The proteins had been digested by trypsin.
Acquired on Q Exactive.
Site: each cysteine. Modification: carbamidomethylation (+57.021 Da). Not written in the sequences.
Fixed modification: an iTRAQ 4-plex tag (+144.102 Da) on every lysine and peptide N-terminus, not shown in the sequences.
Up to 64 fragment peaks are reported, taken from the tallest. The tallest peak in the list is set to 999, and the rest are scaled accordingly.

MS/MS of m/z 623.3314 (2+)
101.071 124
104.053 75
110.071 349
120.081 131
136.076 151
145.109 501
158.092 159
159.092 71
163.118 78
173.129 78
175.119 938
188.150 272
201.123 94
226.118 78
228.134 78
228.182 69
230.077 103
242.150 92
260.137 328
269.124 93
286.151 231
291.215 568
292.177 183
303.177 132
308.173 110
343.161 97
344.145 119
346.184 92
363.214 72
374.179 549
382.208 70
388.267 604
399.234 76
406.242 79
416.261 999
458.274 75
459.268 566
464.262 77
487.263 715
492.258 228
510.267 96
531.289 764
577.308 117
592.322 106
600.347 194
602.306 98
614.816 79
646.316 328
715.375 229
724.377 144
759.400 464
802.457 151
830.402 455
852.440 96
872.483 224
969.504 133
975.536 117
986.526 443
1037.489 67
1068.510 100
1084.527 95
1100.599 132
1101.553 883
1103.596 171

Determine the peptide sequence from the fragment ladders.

The precursor, m/z 623.3314 with charge state 2+, has neutral mass 1244.648 Da.

y ions in order from the C-terminus, measured from water plus a proton (19.018):
y1 175.119: +156.101 = R
y2 303.177: +128.058 = Q
y3 416.261: +113.084 = L/I
y4 531.289: +115.028 = D
y5 646.316: +115.027 = D
y6 759.400: +113.084 = L/I
y7 872.483: +113.083 = L/I
y8 986.526: +114.043 = N
How far from the last y ion to MH+? 259.13 = D with the terminal +144.10

b fragments, read from the N-terminus, starting with one proton (1.007):
b1 260.137: +259.130 = D with the terminal +144.10
b2 374.179: +114.042 = N
b3 487.263: +113.084 = L/I
b4 600.347: +113.084 = L/I
b5 715.375: +115.028 = D
b6 830.402: +115.027 = D
End of the b ladder to MH+ - H2O: 397.24 = an unresolved gap

Spectrum assigned to DNLIDDLQR (calc. 1244.648 Da). Caveat: nothing in these steps tells L from I.

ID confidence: confident, 99%
Ions assigned:
* 101.071 = imm. Q
* 145.109 = cleaved tag
* 158.092 = y1-17
* 175.119 = y1
* 228.134 = internal NL
* 242.150 = internal LQ
* 260.137 = b1
* 286.151 = y2-17
* 303.177 = y2
* 344.145 = internal IDD
* 346.184 = a2
* 374.179 = b2
* 399.234 = y3-17
* 416.261 = y3
* 459.268 = a3
* 487.263 = b3
* 531.289 = y4
* 600.347 = b4
* 614.816 = precursor-17^2
* 646.316 = y5
* 715.375 = b5
* 759.400 = y6
* 830.402 = b6
* 872.483 = y7
* 969.504 = y8-17
* 986.526 = y8